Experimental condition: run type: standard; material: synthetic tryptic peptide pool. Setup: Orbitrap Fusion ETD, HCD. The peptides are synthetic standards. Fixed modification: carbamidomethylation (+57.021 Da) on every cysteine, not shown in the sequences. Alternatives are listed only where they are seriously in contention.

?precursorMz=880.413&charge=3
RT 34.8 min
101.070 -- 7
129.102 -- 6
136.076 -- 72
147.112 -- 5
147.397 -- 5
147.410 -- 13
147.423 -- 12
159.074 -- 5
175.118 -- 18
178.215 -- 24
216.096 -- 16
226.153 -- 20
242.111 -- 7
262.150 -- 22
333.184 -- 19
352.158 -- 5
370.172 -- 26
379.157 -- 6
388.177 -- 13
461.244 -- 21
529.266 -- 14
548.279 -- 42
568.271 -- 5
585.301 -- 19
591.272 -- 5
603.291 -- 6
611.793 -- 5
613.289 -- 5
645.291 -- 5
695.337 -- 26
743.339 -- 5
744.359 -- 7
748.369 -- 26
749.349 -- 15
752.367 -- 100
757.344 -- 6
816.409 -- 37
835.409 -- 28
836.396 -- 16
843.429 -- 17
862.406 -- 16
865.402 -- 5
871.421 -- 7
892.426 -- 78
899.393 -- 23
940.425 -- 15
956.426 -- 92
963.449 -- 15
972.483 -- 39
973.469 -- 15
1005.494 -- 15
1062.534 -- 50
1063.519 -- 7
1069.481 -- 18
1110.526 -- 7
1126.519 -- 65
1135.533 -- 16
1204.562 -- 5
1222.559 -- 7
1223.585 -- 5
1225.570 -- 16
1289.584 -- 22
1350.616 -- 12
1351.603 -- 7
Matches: {"GTTGAPKMVEYSQYGLGM[+15.9949]GFSQASR": "99%"}
Molecular formula: C113H175N31O38S2
Intensity explained: 79%
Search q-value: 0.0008
Measured neutral mass: 2638.217 Da
Annotated peaks:
- imm(Q), 101.070
- imm(Y), 136.076
- b_2, 159.074
- y_1, 175.118
- int SQ, 216.096
- int PK, 226.153
- b_3-H2O, 242.111
- y_2, 262.150
- y_3, 333.184
- b_5-H2O, 370.172
- int YSQ, 379.157
- b_5, 388.177
- y_4, 461.244
- y_5, 548.279
- b_11²⁺, 568.271
- int PKMVE, 585.301
- b_12²⁺, 611.793
- y_12-CH4SO²⁺, 613.289
- y_12²⁺, 645.291
- y_6, 695.337
- b_8, 744.359
- int PKMVEY, 748.369
- y_7, 752.367
- b_14²⁺, 757.344
- b_9, 843.429
- b_17-NH3²⁺, 862.406
- y_9-CH4SO, 892.426
- y_8, 899.393
- y_9, 956.426
- b_10, 972.483
- y_10-CH4SO, 1005.494
- y_11-CH4SO, 1062.534
- y_10, 1069.481
- y_11, 1126.519
- b_11, 1135.533
- b_12-H2O, 1204.562
- b_12, 1222.559
- y_12-CH4SO, 1225.570
- y_12, 1289.584
- b_13, 1350.616
- b_13 13C, 1351.603